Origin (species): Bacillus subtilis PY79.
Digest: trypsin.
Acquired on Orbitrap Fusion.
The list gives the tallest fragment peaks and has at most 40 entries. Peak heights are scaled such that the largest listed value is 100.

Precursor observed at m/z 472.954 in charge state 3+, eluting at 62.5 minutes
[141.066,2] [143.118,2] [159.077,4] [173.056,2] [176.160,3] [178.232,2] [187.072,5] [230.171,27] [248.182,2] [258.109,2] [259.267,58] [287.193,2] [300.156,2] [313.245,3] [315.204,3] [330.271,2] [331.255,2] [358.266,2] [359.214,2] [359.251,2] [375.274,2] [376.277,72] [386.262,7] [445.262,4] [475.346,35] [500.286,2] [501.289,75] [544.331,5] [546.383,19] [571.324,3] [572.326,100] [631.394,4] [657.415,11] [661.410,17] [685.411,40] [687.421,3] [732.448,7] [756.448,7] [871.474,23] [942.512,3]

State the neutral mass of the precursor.
Mass (neutral) 1415.840 Da, computed as (m/z − 1.00728) × 3.

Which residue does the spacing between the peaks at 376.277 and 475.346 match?
The gap amounts to 99.069; the matching residue is valine (V) at residue mass 99.068.

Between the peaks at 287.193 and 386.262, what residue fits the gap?
A residue mass of 99.068, that of valine (V), matches the observed gap of 99.069.

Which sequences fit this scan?
[+229.1629]-GVDALADAVK[+229.1629]
Assignment confidence: 99%

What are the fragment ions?
572.33 [b4]; 501.29 [b3]; 376.28 [y1]; 685.41 [b5]; 475.35 [y2]; 230.17 [tag ion]; 871.47 [b7]; 546.38 [y3]; 661.41 [y4]; 657.42 [a5]; 386.26 [b2]; 732.45 [y5]; 756.45 [b6]; 544.33 [a4]; 187.07 [DA internal]; 159.08 [DA-CO internal]; 942.51 [b8]; 358.27 [a2]; 287.19 [b1]; 300.16 [DAL internal]; 258.11 [ADA internal]; 359.25 [y1-NH3]